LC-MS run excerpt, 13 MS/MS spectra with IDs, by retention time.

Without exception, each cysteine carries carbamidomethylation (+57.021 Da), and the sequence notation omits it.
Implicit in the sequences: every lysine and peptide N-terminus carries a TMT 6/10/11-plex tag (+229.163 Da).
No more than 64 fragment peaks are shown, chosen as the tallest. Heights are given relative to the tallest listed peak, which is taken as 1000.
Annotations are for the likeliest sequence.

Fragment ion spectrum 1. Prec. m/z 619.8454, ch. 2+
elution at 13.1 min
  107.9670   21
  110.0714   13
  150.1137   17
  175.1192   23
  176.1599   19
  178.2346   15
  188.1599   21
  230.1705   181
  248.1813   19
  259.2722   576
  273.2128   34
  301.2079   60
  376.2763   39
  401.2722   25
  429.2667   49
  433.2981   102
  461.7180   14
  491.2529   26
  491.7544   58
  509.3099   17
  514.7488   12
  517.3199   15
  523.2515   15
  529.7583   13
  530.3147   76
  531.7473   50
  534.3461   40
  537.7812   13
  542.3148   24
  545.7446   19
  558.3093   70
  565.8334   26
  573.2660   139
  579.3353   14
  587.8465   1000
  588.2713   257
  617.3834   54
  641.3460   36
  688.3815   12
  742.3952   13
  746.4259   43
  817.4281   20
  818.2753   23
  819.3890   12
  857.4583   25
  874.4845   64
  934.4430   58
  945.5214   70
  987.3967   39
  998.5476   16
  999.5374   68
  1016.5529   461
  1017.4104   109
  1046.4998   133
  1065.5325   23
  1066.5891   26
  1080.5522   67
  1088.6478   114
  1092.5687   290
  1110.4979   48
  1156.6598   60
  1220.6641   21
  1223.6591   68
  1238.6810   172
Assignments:
  376.2763 y1 +K
  433.2981 y2 +G
  534.3461 y3 +T
  301.2079 b1 +A
  429.2667 b2 +Q
  558.3093 b3 +E
  517.3199 y3-NH3
  617.3834 y4-CH4SO
  746.4259 y5-CH4SO
  874.4845 y6-CH4SO
  641.3460 b4-CH4SO
  742.3952 b5-CH4SO
  273.2128 a1
  401.2722 a2
  530.3147 a3
  587.8465 p-CH4SO^2
  1238.6810 p
  230.1705 tag ion
Best hit: AQEM[+15.9949]TGK (90%)
Modifications: oxidation on M4
Share of listed intensity explained: 39%

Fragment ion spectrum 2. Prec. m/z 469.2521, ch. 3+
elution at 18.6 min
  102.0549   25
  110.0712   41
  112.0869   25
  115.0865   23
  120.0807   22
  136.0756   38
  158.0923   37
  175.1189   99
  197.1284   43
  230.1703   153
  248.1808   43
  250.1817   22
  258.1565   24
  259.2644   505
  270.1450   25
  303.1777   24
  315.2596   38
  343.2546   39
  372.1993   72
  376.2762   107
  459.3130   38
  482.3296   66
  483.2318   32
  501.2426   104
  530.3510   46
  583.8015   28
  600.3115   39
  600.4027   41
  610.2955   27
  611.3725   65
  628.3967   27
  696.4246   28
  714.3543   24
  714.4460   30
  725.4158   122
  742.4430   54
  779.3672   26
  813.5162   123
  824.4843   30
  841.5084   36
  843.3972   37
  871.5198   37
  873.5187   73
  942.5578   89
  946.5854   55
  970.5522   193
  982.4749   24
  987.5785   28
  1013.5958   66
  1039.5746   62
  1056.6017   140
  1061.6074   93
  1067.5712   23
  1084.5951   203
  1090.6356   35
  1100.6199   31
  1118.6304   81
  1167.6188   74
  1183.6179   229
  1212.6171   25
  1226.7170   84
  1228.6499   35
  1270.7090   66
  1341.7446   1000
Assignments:
  175.1189 y1 +R
  343.2546 b1 +I
  250.1817 b2^2 +R
  628.3967 b3 +E
  742.4430 b4 +N
  841.5084 b5 +V
  970.5522 b6 +E
  1084.5951 b7 +N
  158.0923 y1-NH3
  258.1565 y2-CH4SO
  372.1993 y3-CH4SO
  501.2426 y4-CH4SO
  600.3115 y5-CH4SO
  714.3543 y6-CH4SO
  843.3972 y7-CH4SO
  482.3296 b2-NH3
  611.3725 b3-NH3
  725.4158 b4-NH3
  824.4843 b5-NH3
  1067.5712 b7-NH3
  315.2596 a1
  600.4027 a3
  714.4460 a4
  813.5162 a5
  942.5578 a6
  1056.6017 a7
  102.0549 E immonium
  112.0869 R-NH3 immonium
  230.1703 tag ion
Best hit: IRENVENM[+15.9949]R (99%)
Modifications: oxidation on M8
Share of listed intensity explained: 38%

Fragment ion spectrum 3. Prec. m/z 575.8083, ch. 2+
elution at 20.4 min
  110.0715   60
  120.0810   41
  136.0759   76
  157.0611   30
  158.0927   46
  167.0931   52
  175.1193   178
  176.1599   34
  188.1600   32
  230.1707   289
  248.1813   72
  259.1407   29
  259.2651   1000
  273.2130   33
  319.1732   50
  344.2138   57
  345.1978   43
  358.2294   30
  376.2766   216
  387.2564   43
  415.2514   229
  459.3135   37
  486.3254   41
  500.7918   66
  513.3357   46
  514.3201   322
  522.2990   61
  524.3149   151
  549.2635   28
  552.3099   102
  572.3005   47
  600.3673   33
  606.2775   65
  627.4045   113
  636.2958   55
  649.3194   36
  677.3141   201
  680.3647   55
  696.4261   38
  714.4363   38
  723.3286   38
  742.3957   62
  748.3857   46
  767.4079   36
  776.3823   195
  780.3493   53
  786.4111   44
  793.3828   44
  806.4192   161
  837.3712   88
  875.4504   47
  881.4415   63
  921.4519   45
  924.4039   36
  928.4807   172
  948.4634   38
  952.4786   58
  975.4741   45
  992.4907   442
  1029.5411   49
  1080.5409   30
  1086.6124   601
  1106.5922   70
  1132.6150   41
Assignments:
  175.1193 y1 +R
  806.4192 y7
  345.1978 b1 +D
  606.2775 b3 +TC
  677.3141 b4 +A
  776.3823 b5 +V
  875.4504 b6 +V
  158.0927 y1-NH3
  259.1407 y2-NH3
  649.3194 a4
  748.3857 a5
  230.1707 tag ion
Best hit: DTCAVVTR (90%)
Modifications: only the fixed ones
Share of listed intensity explained: 20%
Probable second peptide in the scan: NAVISSSGGSSTEGSR [z=3] - y3 319.1732, b2 415.2514, b3 514.3201, y5 549.2635, b4 627.4045, y6 636.2958, b5 714.4363, y7 723.3286, y8 780.3493, y9 837.3712, y10 924.4039

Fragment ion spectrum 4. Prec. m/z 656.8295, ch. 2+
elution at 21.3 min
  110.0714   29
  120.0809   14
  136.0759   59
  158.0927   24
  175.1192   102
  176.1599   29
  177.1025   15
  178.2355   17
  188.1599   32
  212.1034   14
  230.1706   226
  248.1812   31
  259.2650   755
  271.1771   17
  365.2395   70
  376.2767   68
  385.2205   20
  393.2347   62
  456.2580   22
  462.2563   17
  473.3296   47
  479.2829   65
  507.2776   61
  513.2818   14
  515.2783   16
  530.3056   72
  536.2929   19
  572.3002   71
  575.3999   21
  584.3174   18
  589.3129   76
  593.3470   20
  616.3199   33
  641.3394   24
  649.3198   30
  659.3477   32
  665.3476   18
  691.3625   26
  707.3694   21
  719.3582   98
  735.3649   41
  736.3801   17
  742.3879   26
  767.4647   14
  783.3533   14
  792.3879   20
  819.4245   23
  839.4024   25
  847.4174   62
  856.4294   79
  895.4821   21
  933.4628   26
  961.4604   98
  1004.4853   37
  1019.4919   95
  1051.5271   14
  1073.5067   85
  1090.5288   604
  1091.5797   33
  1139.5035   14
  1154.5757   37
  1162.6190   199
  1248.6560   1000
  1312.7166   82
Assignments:
  175.1192 y1 +R
  530.3056 y4 +QNL
  659.3477 y5 +E
  393.2347 b1 +Y
  507.2776 b2 +N
  783.3533 b4 +M[+15.9949]E
  158.0927 y1-NH3
  271.1771 y2-NH3
  385.2205 y3-NH3
  513.2818 y4-NH3
  641.3394 y5-H2O
  742.3879 y6-CH4SO
  856.4294 y7-CH4SO
  719.3582 b4-CH4SO
  847.4174 b5-CH4SO
  961.4604 b6-CH4SO
  365.2395 a1
  479.2829 a2
  136.0759 Y immonium
  230.1706 tag ion
Best hit: YNM[+15.9949]EQNLR (90%)
Modifications: oxidation on M3
Share of listed intensity explained: 24%

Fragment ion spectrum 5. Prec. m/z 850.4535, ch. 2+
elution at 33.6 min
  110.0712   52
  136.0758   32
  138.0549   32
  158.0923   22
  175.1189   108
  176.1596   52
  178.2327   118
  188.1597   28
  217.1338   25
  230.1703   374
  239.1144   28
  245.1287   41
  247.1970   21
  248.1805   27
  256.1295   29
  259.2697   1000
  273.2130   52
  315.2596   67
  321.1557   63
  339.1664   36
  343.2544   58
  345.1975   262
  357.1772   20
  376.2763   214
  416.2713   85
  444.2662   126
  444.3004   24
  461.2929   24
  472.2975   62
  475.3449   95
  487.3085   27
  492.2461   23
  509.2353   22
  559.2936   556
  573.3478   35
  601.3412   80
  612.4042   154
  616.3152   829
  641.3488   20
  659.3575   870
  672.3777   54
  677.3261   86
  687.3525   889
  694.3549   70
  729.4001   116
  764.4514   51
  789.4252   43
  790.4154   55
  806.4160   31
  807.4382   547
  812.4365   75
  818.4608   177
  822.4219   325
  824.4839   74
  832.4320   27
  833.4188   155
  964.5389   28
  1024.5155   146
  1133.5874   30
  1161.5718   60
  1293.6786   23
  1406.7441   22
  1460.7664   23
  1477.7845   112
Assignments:
  376.2763 y1 +K
  475.3449 y2 +V
  612.4042 y3 +H
  824.4839 y5 +PD
  343.2544 b1 +I
  472.2975 b2 +E
  601.3412 b3 +E
  672.3777 b4 +A
  729.4001 b5 +G
  964.5389 y7-CH4SO
  812.4365 b6-CH4SO
  1024.5155 b8-CH4SO
  1161.5718 b9-CH4SO
  315.2596 a1
  444.3004 a2
  573.3478 a3
  818.4608 p-CH4SO^2
  110.0712 H immonium
  230.1703 tag ion
Best hit: IEEAGM[+15.9949]PDHVK (90%)
Modifications: oxidation on M6
Share of listed intensity explained: 22%

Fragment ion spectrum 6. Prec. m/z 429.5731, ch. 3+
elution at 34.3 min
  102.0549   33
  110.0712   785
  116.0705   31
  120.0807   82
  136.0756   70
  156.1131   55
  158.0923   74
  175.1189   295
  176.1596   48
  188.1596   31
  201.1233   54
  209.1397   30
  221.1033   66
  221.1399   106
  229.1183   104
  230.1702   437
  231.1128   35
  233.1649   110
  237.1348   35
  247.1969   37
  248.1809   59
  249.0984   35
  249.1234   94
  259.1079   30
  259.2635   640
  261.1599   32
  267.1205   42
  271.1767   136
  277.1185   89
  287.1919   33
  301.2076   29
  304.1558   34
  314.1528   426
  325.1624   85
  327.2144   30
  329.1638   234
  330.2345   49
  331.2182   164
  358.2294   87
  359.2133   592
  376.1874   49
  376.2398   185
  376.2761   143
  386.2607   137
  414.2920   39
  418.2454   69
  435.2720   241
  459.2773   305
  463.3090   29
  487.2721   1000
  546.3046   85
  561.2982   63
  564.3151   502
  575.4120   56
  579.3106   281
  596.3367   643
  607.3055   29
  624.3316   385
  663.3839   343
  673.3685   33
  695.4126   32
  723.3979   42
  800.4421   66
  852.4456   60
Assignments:
  175.1189 y1 +R
  435.2720 y3 +FI
  564.3151 y4 +E
  663.3839 y5 +V
  800.4421 y6 +H
  359.2133 b1 +E
  487.2721 b2 +Q
  624.3316 b3 +H
  723.3979 b4 +V
  852.4456 b5 +E
  158.0923 y1-NH3
  271.1767 y2-NH3
  418.2454 y3-NH3
  546.3046 y4-H2O
  607.3055 b3-NH3
  304.1558 b3-NH3^2
  331.2182 a1
  459.2773 a2
  596.3367 a3
  201.1233 int(VE-CO)
  209.1397 int(HV-CO)
  229.1183 int(VE)
  233.1649 int(FI-CO)
  237.1348 int(HV)
  249.1234 int(EF-CO)
  259.1079 int(EF-H2O)
  261.1599 int(FI)
  277.1185 int(EF)
  376.1874 int(VEF)
  102.0549 E immonium
  110.0712 H immonium
  120.0807 F immonium
  230.1702 tag ion
Best hit: EQHVEFIR (99%)
Modifications: only the fixed ones
Share of listed intensity explained: 69%

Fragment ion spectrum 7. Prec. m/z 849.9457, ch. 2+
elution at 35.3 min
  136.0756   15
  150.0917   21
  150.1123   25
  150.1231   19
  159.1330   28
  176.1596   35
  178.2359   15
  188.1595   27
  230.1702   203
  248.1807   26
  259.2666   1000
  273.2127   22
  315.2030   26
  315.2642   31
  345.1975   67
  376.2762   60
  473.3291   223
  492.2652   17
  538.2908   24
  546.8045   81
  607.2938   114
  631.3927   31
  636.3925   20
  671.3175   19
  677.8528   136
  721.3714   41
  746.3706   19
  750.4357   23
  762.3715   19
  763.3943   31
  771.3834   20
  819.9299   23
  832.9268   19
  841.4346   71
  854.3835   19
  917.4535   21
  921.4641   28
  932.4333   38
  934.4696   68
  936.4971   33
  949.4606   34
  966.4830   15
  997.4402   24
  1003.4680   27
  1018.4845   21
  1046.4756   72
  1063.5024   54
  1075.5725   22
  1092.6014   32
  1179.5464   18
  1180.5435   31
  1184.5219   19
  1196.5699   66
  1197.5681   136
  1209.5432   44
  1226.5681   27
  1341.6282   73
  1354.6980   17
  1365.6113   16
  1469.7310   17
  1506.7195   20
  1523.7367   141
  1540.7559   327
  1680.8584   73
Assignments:
  376.2762 y1 +K
  473.3291 y2 +P
  636.3925 y3 +Y
  750.4357 y4 +N
  936.4971 y6 +GE
  1092.6014 y7 +R
  546.8045 y7^2
  1354.6980 y9 +FD
  677.8528 y9^2
  345.1975 b1 +D
  492.2652 b2 +F
  607.2938 b3 +D
  763.3943 b4 +R
  949.4606 b6 +GE
  1063.5024 b7 +N
  1226.5681 b8 +Y
  1075.5725 y7-NH3
  538.2908 y7-NH3^2
  746.3706 b4-NH3
  932.4333 b6-NH3
  1046.4756 b7-NH3
  1209.5432 b8-NH3
  921.4641 a6
  841.4346 p-NH3^2
  136.0756 Y immonium
  230.1702 tag ion
Best hit: DFDRGENYPK (99%)
Modifications: only the fixed ones
Share of listed intensity explained: 37%

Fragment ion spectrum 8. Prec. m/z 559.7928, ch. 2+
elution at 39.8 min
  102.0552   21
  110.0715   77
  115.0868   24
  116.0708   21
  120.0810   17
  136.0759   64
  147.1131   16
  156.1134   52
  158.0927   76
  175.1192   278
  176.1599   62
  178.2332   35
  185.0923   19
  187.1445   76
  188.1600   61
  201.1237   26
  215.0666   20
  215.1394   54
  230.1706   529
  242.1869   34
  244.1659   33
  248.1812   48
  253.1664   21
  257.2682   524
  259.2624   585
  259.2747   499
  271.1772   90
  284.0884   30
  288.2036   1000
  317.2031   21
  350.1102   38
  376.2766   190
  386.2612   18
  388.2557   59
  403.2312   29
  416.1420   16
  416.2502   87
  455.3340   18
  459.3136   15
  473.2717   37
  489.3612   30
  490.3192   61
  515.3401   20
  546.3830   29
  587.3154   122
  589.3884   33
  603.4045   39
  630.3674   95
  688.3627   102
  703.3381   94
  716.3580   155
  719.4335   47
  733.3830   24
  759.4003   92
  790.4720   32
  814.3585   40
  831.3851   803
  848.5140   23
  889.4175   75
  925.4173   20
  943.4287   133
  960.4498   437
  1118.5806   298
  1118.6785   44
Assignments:
  175.1192 y1 +R
  288.2036 y2 +L
  403.2312 y3 +D
  703.3381 y6 +GNE
  416.2502 b1 +W
  473.2717 b2 +G
  587.3154 b3 +N
  716.3580 b4 +E
  831.3851 b5 +D
  158.0927 y1-NH3
  271.1772 y2-NH3
  814.3585 b5-NH3
  388.2557 a1
  688.3627 a4
  1118.5806 p
  416.1420 int(GNED)
  102.0552 E immonium
  230.1706 tag ion
Best hit: WGNEDLR (99%)
Modifications: only the fixed ones
Share of listed intensity explained: 49%

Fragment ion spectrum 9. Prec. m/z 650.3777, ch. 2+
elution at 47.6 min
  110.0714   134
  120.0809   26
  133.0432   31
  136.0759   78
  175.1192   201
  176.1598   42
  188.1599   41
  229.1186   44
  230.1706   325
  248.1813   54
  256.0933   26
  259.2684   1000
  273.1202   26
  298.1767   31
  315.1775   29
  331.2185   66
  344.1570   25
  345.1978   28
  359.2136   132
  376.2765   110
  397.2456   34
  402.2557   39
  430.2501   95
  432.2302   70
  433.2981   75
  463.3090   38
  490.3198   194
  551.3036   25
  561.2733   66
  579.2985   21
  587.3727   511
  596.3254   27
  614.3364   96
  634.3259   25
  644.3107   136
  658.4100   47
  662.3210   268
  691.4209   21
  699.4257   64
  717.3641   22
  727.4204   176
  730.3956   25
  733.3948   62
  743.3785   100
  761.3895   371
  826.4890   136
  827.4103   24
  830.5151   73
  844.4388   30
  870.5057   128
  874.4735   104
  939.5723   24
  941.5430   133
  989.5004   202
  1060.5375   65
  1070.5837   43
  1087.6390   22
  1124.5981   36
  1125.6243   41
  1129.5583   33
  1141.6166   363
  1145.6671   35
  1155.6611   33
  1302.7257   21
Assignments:
  175.1192 y1 +R
  870.5057 y8
  941.5430 y9 +A
  359.2136 b1 +E
  430.2501 b2 +A
  614.3364 b4 +PS
  727.4204 b5 +I
  826.4890 b6 +V
  939.5723 b7 +I
  273.1202 y2-NH3
  344.1570 y3-NH3
  596.3254 b4-H2O
  331.2185 a1
  402.2557 a2
  699.4257 a5
  298.1767 int(PSI)
  397.2456 int(PSIV)
  230.1706 tag ion
Best hit: EAPSIVIADR (99%)
Modifications: only the fixed ones
Share of listed intensity explained: 27%

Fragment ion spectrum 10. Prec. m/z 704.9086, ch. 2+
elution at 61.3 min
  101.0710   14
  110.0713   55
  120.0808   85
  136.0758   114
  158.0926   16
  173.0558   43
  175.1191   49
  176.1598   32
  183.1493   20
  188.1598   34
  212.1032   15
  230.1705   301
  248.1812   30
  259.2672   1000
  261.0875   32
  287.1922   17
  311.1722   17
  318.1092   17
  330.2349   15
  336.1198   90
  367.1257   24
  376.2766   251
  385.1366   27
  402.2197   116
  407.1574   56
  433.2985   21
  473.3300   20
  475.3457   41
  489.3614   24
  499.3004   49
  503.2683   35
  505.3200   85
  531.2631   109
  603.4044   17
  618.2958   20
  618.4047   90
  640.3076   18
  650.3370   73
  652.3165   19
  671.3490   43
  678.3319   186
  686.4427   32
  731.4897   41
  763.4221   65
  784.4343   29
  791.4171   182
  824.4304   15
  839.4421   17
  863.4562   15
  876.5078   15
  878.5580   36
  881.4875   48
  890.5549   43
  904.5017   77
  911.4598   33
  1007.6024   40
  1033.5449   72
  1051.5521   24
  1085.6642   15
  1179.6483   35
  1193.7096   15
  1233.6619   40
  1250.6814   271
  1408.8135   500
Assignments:
  376.2766 y1 +K
  505.3200 y2 +E
  618.4047 y3 +I
  731.4897 y4 +I
  878.5580 y5 +F
  1007.6024 y6 +E
  287.1922 b1 +G
  402.2197 b2 +D
  531.2631 b3 +E
  678.3319 b4 +F
  791.4171 b5 +I
  904.5017 b6 +I
  1033.5449 b7 +E
  503.2683 a3
  650.3370 a4
  763.4221 a5
  876.5078 a6
  1408.8135 p
  120.0808 F immonium
  230.1705 tag ion
Best hit: GDEFIIEK (99%)
Modifications: only the fixed ones
Share of listed intensity explained: 48%

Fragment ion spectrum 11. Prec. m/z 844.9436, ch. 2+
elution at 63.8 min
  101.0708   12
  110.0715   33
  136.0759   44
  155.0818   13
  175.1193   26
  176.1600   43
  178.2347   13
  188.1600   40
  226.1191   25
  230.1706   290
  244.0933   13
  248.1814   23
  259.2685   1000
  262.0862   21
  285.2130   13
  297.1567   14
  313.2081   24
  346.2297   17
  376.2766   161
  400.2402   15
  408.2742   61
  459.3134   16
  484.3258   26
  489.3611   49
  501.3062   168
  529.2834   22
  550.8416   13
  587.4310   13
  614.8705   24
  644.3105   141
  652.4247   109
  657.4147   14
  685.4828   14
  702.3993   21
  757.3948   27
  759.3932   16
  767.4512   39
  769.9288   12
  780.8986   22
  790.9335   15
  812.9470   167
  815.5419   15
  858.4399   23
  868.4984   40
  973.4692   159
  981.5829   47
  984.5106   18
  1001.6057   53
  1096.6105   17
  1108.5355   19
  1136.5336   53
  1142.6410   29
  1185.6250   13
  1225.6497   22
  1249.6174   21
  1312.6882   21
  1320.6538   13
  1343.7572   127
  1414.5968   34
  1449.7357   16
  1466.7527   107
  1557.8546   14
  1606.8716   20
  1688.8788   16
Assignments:
  376.2766 y1 +K
  489.3611 y2 +L
  652.4247 y3 +Y
  767.4512 y4 +D
  868.4984 y5 +T
  981.5829 y6 +L
  1096.6105 y7 +D
  1225.6497 y8 +E
  1312.6882 y9 +S
  400.2402 b2-CH4SO
  529.2834 b3-CH4SO
  644.3105 b4-CH4SO
  757.3948 b5-CH4SO
  858.4399 b6-CH4SO
  973.4692 b7-CH4SO
  1136.5336 b8-CH4SO
  1249.6174 b9-CH4SO
  812.9470 p-CH4SO^2
  1688.8788 p
  136.0759 Y immonium
  230.1706 tag ion
Best hit: M[+15.9949]SEDLTDYLK (90%)
Modifications: oxidation on M1
Share of listed intensity explained: 40%
Probable second peptide in the scan: KIDADVQDVDL [z=2] - b3 815.5419, b5 1001.6057, b8 1343.7572, b10 1557.8546

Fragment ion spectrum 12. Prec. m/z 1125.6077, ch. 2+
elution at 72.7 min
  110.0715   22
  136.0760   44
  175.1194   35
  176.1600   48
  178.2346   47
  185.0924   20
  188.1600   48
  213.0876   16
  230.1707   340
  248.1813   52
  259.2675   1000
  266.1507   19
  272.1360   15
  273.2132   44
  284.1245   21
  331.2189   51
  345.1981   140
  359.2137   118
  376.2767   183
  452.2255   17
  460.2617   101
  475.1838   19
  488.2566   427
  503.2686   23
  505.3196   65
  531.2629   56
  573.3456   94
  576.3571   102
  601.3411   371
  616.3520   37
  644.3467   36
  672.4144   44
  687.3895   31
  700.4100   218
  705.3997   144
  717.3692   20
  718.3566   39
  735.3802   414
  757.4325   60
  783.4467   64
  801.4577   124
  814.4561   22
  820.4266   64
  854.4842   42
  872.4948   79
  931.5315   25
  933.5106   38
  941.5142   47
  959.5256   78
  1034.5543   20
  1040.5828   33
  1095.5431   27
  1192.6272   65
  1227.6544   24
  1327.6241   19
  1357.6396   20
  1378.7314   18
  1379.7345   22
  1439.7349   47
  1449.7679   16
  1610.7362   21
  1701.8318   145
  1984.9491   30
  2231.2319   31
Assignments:
  376.2767 y1 +K
  505.3196 y2 +E
  576.3571 y3 +A
  705.3997 y4 +E
  820.4266 y5 +D
  933.5106 y6 +L
  1034.5543 y7 +T
  1192.6272 y9 +GT
  1378.7314 y11 +SV
  1449.7679 y12 +A
  359.2137 b1 +E
  488.2566 b2 +E
  601.3411 b3 +L
  700.4100 b4 +V
  801.4577 b5 +T
  872.4948 b6 +A
  959.5256 b7 +S
  687.3895 y4-H2O
  783.4467 b5-H2O
  854.4842 b6-H2O
  941.5142 b7-H2O
  1040.5828 b8-H2O
  331.2189 a1
  460.2617 a2
  573.3456 a3
  672.4144 a4
  931.5315 a7
  230.1707 tag ion
  1379.7345 y11 iso1
Best hit: EELVTASVGTTLDEAEK (99%)
Modifications: only the fixed ones
Share of listed intensity explained: 53%

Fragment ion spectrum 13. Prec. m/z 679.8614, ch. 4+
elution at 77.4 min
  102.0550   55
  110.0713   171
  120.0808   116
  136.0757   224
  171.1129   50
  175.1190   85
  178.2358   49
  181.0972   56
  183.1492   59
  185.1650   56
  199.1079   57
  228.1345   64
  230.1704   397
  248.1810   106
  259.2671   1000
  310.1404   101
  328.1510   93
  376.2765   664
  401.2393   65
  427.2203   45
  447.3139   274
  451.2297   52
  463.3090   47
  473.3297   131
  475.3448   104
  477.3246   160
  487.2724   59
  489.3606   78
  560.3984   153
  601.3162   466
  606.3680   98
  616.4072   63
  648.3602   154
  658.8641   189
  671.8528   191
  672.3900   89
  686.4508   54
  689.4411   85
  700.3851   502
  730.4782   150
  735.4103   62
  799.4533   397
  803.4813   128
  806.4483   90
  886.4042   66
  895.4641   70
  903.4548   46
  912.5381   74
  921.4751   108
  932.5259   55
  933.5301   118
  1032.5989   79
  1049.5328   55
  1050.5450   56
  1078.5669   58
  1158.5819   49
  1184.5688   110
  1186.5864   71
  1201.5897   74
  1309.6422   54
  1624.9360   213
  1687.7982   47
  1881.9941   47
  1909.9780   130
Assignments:
  376.2765 y1 +K
  477.3246 y2 +T
  606.3680 y3 +E
  735.4103 y4 +E
  806.4483 y5 +A
  921.4751 y6 +D
  1049.5328 y7 +Q
  1186.5864 y8 +H
  487.2724 b3 +EGA
  601.3162 b4 +N
  700.3851 b5 +V
  799.4533 b6 +V
  912.5381 b7 +I
  672.3900 a5
  102.0550 E immonium
  110.0713 H immonium
  136.0757 Y immonium
  230.1704 tag ion
  1050.5450 y7 iso1
Best hit: EGANVVIVYLNEHQDAEETK (99%)
Modifications: only the fixed ones
Share of listed intensity explained: 43%

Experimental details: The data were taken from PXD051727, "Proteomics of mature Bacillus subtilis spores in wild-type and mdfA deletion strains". Biological source: Bacillus subtilis PY79. Sample conditions: strain: PY79; material: mature spores; extract: high pH reversed-phase peptide fraction; fraction: 2. The sample was digested using trypsin. Mass spectrometer used: Orbitrap Fusion.